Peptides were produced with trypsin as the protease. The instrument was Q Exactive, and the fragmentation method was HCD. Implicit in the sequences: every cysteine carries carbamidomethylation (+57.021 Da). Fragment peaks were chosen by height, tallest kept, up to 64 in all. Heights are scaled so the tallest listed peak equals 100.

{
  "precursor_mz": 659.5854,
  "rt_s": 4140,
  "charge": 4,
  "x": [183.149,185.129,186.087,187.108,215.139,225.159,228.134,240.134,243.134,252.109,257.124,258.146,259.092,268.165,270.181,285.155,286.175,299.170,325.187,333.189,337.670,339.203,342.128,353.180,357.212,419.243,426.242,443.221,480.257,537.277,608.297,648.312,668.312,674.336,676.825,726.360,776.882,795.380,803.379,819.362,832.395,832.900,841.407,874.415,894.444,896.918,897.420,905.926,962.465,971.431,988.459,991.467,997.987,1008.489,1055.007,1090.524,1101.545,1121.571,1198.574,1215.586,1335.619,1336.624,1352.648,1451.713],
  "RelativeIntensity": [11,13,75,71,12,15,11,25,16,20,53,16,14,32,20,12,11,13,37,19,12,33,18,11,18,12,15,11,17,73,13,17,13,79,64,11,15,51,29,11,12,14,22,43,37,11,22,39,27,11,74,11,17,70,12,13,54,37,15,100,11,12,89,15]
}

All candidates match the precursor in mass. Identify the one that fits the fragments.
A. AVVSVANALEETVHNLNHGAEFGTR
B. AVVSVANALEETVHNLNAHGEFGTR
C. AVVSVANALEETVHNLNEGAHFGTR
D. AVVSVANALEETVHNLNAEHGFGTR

Choice D, AVVSVANALEETVHNLNAEHGFGTR.

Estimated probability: 99%
Peaks accounted for: 333.189 y3, 480.257 y4, 537.277 y5, 674.336 y6, 337.670 y6(2+), 803.379 y7, 874.415 y8, 988.459 y9, 1101.545 y10, 1215.586 y11, 608.297 y11(2+), 1352.648 y12, 676.825 y12(2+), 1451.713 y13, 726.360 y13(2+), 776.882 y14(2+), 841.407 y15(2+), 905.926 y16(2+), 962.465 y17(2+), 997.987 y18(2+), 1055.007 y19(2+), 1090.524 y20(2+), 270.181 b3, 357.212 b4, 971.431 y9-NH3, 1335.619 y12-NH3, 668.312 y12-NH3(2+), 832.395 y15-H2O(2+), 832.900 y15-NH3(2+), 896.918 y16-H2O(2+), 897.420 y16-NH3(2+), 339.203 b4-H2O, 185.129 AL internal, 186.087 AN internal, 187.108 VS internal, 215.139 LE-CO internal, 228.134 NL internal, 240.134 SVA-H2O internal, 243.134 LE internal, 252.109 HN internal, 257.124 ANA internal, 258.146 SVA internal, 259.092 EE internal, 268.165 VVS-H2O internal, 285.155 VAN internal, 286.175 VVS internal, 299.170 NAL internal, 1336.624 y12-NH3 isotope